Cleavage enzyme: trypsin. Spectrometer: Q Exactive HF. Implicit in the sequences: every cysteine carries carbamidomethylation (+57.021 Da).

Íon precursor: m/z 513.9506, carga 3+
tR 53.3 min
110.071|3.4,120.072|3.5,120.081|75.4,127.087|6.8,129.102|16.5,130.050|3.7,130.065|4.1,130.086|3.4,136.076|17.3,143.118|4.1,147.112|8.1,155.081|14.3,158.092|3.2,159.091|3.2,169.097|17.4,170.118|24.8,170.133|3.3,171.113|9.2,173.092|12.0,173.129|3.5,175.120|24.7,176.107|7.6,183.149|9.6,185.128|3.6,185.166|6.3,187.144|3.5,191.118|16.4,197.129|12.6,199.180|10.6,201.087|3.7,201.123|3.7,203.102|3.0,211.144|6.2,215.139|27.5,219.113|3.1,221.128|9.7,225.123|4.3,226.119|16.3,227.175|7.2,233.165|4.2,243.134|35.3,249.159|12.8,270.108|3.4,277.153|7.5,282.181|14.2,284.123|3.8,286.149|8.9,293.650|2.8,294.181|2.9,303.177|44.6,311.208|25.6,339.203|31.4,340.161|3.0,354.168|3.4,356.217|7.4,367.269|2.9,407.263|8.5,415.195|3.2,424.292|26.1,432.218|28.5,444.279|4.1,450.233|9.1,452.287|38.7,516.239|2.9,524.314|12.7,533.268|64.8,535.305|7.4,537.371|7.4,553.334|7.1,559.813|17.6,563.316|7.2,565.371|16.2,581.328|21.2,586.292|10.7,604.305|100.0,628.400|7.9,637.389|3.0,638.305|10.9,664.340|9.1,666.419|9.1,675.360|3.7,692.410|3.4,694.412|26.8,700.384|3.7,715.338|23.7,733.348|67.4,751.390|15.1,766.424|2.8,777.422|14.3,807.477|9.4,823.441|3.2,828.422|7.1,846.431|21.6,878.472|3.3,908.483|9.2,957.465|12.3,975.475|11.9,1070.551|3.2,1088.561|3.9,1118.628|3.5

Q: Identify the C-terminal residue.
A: It is arginine (R).

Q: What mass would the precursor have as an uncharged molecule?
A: 1538.830 Da; that is (m/z − 1.00728) times 3.

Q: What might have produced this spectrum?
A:
#1 IGPAIIELEATEQR 0.99

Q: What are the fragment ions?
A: 175.120 is y1, 303.177 is y2, 432.218 is y3, 533.268 is y4, 604.305 is y5, 733.348 is y6, 846.431 is y7, 975.475 is y8, 1088.561 is y9, 171.113 is b2, 339.203 is b4, 452.287 is b5, 565.371 is b6, 694.412 is b7, 158.092 is y1-NH3, 286.149 is y2-NH3, 415.195 is y3-NH3, 516.239 is y4-NH3, 586.292 is y5-H2O, 293.650 is y5-H2O(2+), 715.338 is y6-H2O, 828.422 is y7-H2O, 957.465 is y8-H2O, 1070.551 is y9-H2O, 143.118 is a2, 311.208 is a4, 424.292 is a5, 666.419 is a7, 127.087 is int. GP-CO, 155.081 is int. GP, 169.097 is int. PA, 173.092 is int. AT, 185.128 is int. AI, 199.180 is int. II-CO, 201.087 is int. EA, 215.139 is int. IE-CO, 225.123 is int. IE-H2O, 226.119 is int. GPA, 227.175 is int. II, 243.134 is int. IE, 282.181 is int. PAI, 356.217 is int. IIE, 637.389 is int. PAIIEL

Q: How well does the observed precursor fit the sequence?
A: Referenced to the computed m/z of 513.9508, the error is -0.3 ppm.

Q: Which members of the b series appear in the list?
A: b2, b4, b5, b6 and b7.